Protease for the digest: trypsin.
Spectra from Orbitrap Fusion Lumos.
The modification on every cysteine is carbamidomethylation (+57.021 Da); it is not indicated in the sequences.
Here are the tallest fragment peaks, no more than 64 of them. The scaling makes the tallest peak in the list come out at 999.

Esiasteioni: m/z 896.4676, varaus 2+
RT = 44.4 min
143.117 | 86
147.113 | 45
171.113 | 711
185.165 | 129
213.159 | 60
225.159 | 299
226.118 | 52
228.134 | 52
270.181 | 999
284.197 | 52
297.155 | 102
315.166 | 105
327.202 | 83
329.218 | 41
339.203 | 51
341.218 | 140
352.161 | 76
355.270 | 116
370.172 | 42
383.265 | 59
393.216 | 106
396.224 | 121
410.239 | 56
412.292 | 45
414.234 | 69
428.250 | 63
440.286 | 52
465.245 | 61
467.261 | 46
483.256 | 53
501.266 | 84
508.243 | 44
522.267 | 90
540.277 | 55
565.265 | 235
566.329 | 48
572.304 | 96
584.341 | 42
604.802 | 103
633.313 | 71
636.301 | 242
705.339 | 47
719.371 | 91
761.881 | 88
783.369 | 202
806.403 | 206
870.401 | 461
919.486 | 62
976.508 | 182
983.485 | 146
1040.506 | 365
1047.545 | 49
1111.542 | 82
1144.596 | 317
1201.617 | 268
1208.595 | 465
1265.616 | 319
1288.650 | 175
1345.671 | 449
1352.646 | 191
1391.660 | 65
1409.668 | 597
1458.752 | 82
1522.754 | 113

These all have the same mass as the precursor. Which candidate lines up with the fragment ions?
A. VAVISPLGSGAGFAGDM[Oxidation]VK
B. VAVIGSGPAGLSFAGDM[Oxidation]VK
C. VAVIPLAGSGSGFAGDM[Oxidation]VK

B - VAVIGSGPAGLSFAGDM[Oxidation]VK. b and y ion matches: 13 for A, 24 for B and 13 for C.

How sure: 99%
Assigned peaks: y1+ (147.113) | y3+ (393.216) | y4+ (508.243) | y5+ (565.265) | y6+ (636.301) | y7+ (783.369) | y8+ (870.401) | y9+ (983.485) | y10+ (1040.506) | y11+ (1111.542) | y12+ (1208.595) | y12++ (604.802) | y13+ (1265.616) | y13++ (633.313) | y14+ (1352.646) | y15+ (1409.668) | y15++ (705.339) | y16+ (1522.754) | y16++ (761.881) | b2+ (171.113) | b3+ (270.181) | b4+ (383.265) | b5+ (440.286) | b7+ (584.341) | y3-CH4SO+ (329.218) | y5-CH4SO+ (501.266) | y6-CH4SO+ (572.304) | y7-CH4SO+ (719.371) | y8-CH4SO+ (806.403) | y9-CH4SO+ (919.486) | y10-CH4SO+ (976.508) | y11-CH4SO+ (1047.545) | y12-CH4SO+ (1144.596) | y13-CH4SO+ (1201.617) | y14-CH4SO+ (1288.650) | y15-CH4SO+ (1345.671) | y15-H2O+ (1391.660) | y16-CH4SO+ (1458.752) | b7-H2O+ (566.329) | a2+ (143.117) | a4+ (355.270) | a5+ (412.292) | int. VI-CO (185.165) | int. VI (213.159) | int. GPA (226.118) | int. AVI (284.197) | int. IGSG (315.166) | int. PAGL (339.203) | int. AVIG (341.218)